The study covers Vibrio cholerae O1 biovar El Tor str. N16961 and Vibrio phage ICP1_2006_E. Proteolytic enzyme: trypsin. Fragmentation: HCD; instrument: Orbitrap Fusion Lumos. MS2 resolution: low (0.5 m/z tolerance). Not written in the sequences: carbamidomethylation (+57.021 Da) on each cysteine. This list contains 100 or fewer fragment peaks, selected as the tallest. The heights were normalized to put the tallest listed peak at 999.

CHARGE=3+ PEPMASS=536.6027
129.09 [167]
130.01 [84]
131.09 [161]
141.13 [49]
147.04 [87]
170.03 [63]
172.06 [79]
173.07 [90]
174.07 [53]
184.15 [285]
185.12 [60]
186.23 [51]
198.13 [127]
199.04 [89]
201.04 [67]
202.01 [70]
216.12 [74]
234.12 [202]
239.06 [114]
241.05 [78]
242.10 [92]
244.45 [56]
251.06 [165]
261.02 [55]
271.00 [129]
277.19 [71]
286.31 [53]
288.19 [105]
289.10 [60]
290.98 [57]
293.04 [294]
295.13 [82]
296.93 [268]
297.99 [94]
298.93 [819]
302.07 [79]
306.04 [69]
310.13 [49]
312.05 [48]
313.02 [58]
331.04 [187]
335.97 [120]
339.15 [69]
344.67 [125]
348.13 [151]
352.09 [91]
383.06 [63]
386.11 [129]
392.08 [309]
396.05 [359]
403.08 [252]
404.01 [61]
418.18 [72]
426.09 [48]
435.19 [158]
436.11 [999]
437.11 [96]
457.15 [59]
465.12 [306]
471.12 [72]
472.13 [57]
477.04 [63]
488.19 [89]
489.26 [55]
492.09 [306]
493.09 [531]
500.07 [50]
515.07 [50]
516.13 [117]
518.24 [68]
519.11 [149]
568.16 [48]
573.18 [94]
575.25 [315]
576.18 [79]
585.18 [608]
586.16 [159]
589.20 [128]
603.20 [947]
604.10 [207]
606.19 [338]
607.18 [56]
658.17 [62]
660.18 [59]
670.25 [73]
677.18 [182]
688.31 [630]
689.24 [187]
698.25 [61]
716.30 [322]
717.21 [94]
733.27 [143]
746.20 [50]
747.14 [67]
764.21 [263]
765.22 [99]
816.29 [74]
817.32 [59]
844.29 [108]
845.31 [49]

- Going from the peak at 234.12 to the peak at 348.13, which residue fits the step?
  Between the peaks lies a gap of 114.01, matching asparagine (N), for which the residue mass is 114.04.

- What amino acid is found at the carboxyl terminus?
  K = lysine.

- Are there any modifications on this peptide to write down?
  No, there is none to report.

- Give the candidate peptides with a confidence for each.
  MRDLSLQSANGSNSK (secure)

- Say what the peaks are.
  * 147.04 = y_1
* 234.12 = y_2
* 348.13 = y_3
* 435.19 = y_4
* 492.09 = y_5
* 606.19 = y_6
* 677.18 = y_7
* 339.15 = y_7 2+
* 764.21 = y_8
* 288.19 = b_2
* 403.08 = b_3
* 516.13 = b_4
* 716.30 = b_6
* 844.29 = b_7
* 331.04 = y_3-NH3
* 589.20 = y_6-NH3
* 271.00 = b_2-NH3
* 386.11 = b_3-NH3
* 585.18 = b_5-H2O
* 698.25 = b_6-H2O
* 488.19 = a_4
* 575.25 = a_5
* 603.20 = b_5 or y_12 2+
* 688.31 = b_13 2+ or a_6
* 404.01 = b_3 isotope
* 607.18 = y_6 isotope
* 717.21 = b_6 isotope
* 765.22 = y_8 isotope
* 845.31 = b_7 isotope

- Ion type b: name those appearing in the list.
  b2, b3, b4, b6 and b7.

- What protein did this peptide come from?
  Flagellin C (flaC, P0C6C5, Vibrio cholerae), residues 92 to 106; the same sequence is also encoded elsewhere (other genes: 1).

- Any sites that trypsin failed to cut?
  The chain stayed uncut after R2, which makes 1.

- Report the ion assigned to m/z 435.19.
  The identity of the m/z 435.19 peak is y_4: the last 4 residues (SNSK), charge 1+.